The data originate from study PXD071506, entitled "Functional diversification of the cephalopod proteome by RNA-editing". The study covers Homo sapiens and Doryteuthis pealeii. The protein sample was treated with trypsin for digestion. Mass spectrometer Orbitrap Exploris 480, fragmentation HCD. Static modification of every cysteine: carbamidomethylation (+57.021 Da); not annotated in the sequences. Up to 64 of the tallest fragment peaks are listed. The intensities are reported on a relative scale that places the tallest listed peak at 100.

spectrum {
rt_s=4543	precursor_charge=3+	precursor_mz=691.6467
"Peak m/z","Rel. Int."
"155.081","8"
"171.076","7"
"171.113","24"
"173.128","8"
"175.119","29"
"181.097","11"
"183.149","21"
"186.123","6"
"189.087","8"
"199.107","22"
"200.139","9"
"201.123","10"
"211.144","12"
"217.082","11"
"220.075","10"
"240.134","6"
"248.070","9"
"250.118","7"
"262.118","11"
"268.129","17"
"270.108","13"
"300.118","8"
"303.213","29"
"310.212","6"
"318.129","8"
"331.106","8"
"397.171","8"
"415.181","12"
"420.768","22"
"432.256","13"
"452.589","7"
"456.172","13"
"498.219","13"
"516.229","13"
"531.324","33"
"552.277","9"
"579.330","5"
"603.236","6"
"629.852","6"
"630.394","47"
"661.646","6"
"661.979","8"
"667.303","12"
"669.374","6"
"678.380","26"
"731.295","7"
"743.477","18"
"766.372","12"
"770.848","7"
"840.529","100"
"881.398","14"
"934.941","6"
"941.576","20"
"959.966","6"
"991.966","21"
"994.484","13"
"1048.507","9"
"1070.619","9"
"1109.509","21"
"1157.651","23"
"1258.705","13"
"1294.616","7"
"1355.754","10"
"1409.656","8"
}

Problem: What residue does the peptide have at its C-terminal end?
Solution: Arginine (R)

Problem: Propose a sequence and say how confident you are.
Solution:
  CSTALMN(deam)GKDLDVDETFR, confident, 98%

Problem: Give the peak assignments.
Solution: 175.119: y_1 | 220.075: a_2 | 248.070: b_2 | 268.129: y_4-17^2+ | 331.106: b_3-18 | 552.277: y_4 | 667.303: y_5 | 766.372: y_6 | 770.848: y_13^2+ | 881.398: y_7 | 994.484: y_8 | 1109.509: y_9 | 1294.616: y_11 | 1409.656: y_12

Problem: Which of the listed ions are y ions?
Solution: y1, y4, y5, y6, y7, y8, y9, y11, y12 and y13.

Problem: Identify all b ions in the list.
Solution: b2.

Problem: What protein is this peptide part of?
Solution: Sodium/potassium-transporting ATPase subunit alpha (A4LAB2, Doryteuthis pealeii), residues 523 to 540.